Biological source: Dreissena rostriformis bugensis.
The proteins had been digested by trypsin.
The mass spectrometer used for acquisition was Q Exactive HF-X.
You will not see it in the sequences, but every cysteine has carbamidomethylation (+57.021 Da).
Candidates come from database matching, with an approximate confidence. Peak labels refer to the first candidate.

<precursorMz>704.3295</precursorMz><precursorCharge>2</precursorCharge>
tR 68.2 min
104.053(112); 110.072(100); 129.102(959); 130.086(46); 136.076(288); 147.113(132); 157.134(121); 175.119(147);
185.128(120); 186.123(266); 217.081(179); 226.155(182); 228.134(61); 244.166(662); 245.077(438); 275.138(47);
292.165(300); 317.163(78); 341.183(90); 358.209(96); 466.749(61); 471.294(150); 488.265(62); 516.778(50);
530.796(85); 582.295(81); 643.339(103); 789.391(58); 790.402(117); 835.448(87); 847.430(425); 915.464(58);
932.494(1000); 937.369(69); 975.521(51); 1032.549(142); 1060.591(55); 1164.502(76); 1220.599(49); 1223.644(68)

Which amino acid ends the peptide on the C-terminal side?
Lysine, written K.

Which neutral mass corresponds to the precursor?
1406.644 Da [(m/z − 1.00728) × 2].

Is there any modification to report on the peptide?
None.

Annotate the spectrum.
imm M = 104.053, y1-H2O = 129.102, y1-NH3 = 130.086, y1 = 147.113, int. GK = 186.123, a2 = 217.081, y2-H2O = 226.155, int. LN = 228.134, y2 = 244.166, b2 = 245.077, int. MGK = 317.163, y3-NH3 = 341.183, y3 = 358.209, y4 = 471.294, y9²⁺ = 488.265, y10²⁺ = 516.778, y11²⁺ = 582.295, y6 = 643.339, y7 = 790.402, y8 = 847.430, b9 = 937.369, y9 = 975.521, y10 = 1032.549, b11 = 1164.502

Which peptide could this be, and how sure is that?
1. DEMGKGFGDLNPK, 0.99

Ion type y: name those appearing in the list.
y1, y2, y3, y4, y6, y7, y8, y9, y10 and y11.

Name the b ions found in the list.
b2, b9 and b11.

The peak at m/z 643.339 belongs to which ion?
For m/z 643.339, the assignment is y6: the last 6 residues (GDLNPK), charge 1+.

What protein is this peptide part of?
Uncharacterized protein (DPMN_062442, A0A9D4C8T1, Dreissena polymorpha), residues 156 to 168; the same sequence is also encoded elsewhere (other genes: 1).